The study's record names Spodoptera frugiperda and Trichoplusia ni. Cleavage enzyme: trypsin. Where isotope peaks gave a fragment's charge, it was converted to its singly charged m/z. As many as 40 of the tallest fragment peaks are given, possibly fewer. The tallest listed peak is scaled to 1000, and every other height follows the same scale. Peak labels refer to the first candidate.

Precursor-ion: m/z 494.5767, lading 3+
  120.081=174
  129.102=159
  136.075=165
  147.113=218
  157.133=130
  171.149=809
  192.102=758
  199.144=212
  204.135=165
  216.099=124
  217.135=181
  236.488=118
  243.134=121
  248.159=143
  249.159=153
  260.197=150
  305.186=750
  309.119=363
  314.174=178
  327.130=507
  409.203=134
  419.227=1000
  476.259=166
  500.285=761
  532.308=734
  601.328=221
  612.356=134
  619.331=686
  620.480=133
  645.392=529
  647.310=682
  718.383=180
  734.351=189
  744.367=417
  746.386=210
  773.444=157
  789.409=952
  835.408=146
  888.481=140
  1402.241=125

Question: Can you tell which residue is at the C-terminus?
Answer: The residue is lysine (K).

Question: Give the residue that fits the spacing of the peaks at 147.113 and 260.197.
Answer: Delta = 113.084; match: leucine or isoleucine (L/I) (residue mass 113.084).

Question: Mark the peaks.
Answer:
147.11,y1 +K
260.20,y2 +I
619.33,y5 +TEE
835.41,y7 +SE
500.29,b4
734.35,b6 +M(ox)S
129.10,y1-H2O
601.33,y5-H2O
409.20,y7-H2O²⁺

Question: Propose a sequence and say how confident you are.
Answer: IRTEM(ox)SETEEIK (firm)

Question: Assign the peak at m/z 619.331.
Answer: Assignment for m/z 619.331: y5, i.e. the last 5 residues (TEEIK), charge 1+.

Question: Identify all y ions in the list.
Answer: y1, y2, y5 and y7.

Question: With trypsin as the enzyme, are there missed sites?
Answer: 1, C-terminal to R2.